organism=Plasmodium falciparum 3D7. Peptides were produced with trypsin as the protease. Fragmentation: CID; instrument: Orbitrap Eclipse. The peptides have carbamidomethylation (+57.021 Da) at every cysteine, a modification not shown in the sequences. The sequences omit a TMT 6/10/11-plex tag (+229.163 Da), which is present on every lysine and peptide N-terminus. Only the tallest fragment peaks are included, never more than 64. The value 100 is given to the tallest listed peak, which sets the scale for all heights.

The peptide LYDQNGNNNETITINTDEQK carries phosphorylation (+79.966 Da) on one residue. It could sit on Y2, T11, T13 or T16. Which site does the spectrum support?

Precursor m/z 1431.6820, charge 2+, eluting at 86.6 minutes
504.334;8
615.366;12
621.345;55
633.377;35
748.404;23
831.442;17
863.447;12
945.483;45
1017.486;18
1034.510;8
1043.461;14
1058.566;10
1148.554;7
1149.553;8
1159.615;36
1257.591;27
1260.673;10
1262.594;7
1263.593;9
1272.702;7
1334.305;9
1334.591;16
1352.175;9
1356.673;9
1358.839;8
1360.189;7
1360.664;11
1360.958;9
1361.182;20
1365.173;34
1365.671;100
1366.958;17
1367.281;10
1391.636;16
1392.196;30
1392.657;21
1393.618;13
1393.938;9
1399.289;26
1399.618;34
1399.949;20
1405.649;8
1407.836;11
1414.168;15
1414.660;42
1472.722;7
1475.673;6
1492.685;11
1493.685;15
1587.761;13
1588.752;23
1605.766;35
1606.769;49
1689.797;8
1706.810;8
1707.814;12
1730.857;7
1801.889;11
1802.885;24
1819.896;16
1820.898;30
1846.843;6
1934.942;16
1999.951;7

The position is T16, as in LYDQNGNNNETITINT(ph)DEQK. ion(s): y6 at 1043.461, b13 at 1706.810 and b14 at 1819.896 | fits: T16 | does not fit: T13. A modification at T16 accounts for y8 at 1257.591, b12 at 1605.766 and b14 at 1819.896, whereas one at T11 does not. Judged by b3 at 621.345, y8 at 1257.591 and b12 at 1605.766, the fit is to T16 and not to Y2.

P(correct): 99%
Assigned peaks:
504.334: y2
615.366: y3-H2O
621.345: b3
633.377: y3
748.404: y4
831.442: y5-H3PO4
863.447: b5
945.483: y6-H3PO4
1017.486: b7-NH3
1034.510: b7
1043.461: y6
1058.566: y7-H3PO4
1148.554: b8
1149.553: b8 13C
1159.615: y8-H3PO4
1257.591: y8
1262.594: b9
1263.593: b9 13C
1272.702: y9-H3PO4
1391.636: b10
1475.673: b11-NH3
1492.685: b11
1493.685: b11 13C
1587.761: b12-H2O
1588.752: b12-NH3
1605.766: b12
1606.769: b12 13C
1689.797: b13-NH3
1706.810: b13
1707.814: b13 13C
1801.889: b14-H2O
1802.885: b14-NH3
1819.896: b14
1820.898: b14 13C